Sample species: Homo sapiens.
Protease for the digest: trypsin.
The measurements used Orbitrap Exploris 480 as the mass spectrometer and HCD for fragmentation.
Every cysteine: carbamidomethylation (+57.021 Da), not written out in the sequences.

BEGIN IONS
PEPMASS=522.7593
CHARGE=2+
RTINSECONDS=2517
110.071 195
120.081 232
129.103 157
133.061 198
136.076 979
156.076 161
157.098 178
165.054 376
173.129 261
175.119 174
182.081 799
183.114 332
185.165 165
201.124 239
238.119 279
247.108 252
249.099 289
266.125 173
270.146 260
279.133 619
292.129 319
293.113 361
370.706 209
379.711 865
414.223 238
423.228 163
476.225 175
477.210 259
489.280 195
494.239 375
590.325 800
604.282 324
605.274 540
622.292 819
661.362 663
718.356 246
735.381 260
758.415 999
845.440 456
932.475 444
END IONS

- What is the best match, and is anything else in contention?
  QHLDQLQY
Reliability: confident, 99%

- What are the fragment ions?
  immonium H (110.071); immonium Y (136.076); y1 (182.081); b2-NH3 (249.099); b2 (266.125); y2-H2O (292.129); y2-NH3 (293.113); y3 (423.228); b4-H2O (476.225); b4-NH3 (477.210); b4 (494.239); b5-H2O (604.282); b5-NH3 (605.274); b5 (622.292); b6-NH3 (718.356); b6 (735.381); b7-H2O (845.440)

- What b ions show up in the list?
  b2, b4, b5 and b6.

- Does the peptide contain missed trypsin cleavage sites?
  No.

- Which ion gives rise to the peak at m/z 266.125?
  m/z 266.125, ion b2, the first 2 residues (QH), charge 1+.

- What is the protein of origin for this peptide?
  Medium-chain acyl-CoA ligase ACSF2, mitochondrial (ACSF2, Q96CM8), residues 240 to 247.